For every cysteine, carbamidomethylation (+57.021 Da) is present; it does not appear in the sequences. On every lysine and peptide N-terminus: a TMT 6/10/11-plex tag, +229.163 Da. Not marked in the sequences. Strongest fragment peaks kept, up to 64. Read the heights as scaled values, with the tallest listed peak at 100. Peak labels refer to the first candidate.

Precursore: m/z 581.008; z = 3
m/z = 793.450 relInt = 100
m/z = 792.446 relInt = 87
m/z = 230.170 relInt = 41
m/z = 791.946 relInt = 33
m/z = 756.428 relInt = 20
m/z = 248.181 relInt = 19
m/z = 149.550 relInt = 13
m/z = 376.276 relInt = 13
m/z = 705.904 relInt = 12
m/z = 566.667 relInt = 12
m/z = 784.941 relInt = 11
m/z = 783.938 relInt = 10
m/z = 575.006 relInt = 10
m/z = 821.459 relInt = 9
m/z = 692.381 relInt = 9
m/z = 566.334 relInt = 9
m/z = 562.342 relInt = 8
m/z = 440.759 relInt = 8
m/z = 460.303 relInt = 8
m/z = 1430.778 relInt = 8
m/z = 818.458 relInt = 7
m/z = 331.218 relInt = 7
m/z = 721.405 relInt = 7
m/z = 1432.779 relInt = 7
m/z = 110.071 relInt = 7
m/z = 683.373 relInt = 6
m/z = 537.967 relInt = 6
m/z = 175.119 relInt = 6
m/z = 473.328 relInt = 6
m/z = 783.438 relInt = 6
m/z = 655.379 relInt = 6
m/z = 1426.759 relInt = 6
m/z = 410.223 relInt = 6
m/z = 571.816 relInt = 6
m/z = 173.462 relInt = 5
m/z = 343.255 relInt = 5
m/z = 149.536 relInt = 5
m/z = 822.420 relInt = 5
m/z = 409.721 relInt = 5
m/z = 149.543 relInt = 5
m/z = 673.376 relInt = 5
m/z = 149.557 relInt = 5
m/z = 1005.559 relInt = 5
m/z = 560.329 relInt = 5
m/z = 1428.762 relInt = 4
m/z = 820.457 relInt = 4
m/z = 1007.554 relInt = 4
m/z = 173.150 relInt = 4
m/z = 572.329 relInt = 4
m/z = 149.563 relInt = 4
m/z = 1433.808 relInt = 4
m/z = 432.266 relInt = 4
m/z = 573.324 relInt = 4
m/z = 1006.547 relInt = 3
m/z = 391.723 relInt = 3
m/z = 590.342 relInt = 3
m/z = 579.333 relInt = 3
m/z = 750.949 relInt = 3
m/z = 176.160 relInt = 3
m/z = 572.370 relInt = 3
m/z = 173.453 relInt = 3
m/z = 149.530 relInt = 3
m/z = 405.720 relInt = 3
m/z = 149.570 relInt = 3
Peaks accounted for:
376.28	y1 +K
562.34	y3 +GE
460.30	y4²⁺ +K
655.38	y7²⁺ +FNE
705.90	y8²⁺ +T
331.22	b1 +T
432.27	b2 +T
579.33	b3 +F
822.42	b5 +NE
590.34	b6²⁺ +K
683.37	b8²⁺ +GE
575.01	precursor-H2O³⁺
230.17	whole tag
Best hit: TTFNEKGEK (highly likely, 90%)
Mods: only the fixed ones; Chemical formula: C69[13C]12H132N15[15N]3O23; Calculated mass: 1740.0026 Da; Matched intensity: 20%; Bond coverage: 6 of 8; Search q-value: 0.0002; Source protein: Cylicin-1 (CYLC1, P35663); Location: 586-594; Precursor neutral mass: 1740.002 Da; Stretches of unproven order: N4-E5, G7-E8

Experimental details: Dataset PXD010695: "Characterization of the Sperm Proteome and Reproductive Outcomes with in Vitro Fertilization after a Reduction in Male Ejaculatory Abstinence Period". The analysed material came from Homo sapiens. Conditions of this sample: material: sperm from semen; clinical group: normal. The digesting enzyme was trypsin. The spectra come from Orbitrap Fusion, and fragmentation was by HCD.